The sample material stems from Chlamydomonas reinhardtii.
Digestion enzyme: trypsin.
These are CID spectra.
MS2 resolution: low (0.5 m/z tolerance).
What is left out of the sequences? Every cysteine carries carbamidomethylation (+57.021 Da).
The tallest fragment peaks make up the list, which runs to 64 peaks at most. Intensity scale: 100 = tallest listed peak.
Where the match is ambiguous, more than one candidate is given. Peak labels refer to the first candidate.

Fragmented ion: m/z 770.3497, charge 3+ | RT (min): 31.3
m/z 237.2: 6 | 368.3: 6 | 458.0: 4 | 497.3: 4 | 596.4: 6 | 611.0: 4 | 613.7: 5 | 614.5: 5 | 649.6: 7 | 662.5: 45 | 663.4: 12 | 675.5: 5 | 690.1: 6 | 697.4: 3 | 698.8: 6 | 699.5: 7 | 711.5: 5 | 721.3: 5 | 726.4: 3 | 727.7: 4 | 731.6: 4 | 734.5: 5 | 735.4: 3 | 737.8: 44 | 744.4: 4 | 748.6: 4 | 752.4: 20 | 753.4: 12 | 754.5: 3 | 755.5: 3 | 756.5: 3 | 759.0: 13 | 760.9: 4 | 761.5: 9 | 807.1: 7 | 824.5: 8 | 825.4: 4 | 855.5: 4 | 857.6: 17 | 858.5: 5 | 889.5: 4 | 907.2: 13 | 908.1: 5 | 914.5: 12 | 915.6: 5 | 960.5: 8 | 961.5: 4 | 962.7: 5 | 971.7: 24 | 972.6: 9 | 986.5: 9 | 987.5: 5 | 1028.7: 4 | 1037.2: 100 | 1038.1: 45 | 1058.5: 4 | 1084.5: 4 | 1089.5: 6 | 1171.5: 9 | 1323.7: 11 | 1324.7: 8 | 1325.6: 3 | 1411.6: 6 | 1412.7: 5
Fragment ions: b2 at 237.2; b3 at 368.3; b4 at 497.3; b5 at 596.4; b11 2+ at 611.0; y10 2+ at 613.7; y11 2+ or y5 at 662.5; b12 2+ at 675.5; b6 at 697.4; y19 3+ at 737.8; y6-NH3 at 744.4; y6 at 761.5; y14 2+ at 807.1; b15 2+ at 824.5; b8 at 855.5; y15 2+ at 857.6; y7 at 889.5; y16 2+ at 907.2; y8 at 960.5; y8 13C at 961.5; y17 2+ at 971.7; b9 at 986.5; b9 13C at 987.5; y18 2+ at 1037.2; y9 at 1089.5; y11 at 1323.7; y11 13C at 1324.7
Best candidate: VHMEVTSAMPHEAQVPECEK (99%)
Molecular formula: C96H153N27O33S3
Theoretical neutral mass: 2308.0286 Da
Mass error: -0.6 ppm
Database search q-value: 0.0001